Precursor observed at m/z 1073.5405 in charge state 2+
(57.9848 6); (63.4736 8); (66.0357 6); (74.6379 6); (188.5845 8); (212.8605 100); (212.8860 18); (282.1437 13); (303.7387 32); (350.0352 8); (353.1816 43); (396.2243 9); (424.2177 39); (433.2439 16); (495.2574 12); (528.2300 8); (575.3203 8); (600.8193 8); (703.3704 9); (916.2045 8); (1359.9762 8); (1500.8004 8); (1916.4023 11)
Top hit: QAVAAATNTNDITTAQAAGQTK
How sure: tentative, 60%
Runners-up: other [tentative, 40%]
Neutral mass: 2145.066 Da
Fragment annotation:
- b4-NH3, 353.1816
- b5-NH3, 424.2177
- y4, 433.2439
- b3-NH3, 282.1437
- b6-NH3, 495.2574
- y7, 703.3704
- y6, 575.3203

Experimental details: Sample from Fructobacillus tropaeoli. The sample: strain: CRL 2034; material: cell-free extract; medium: MRSf; time: 24 h growth; extract: size-exclusion chromatography selenium peak fraction, trypsin digest. The peptides result from digestion with trypsin. Instrument = Q Exactive HF; fragmentation = HCD.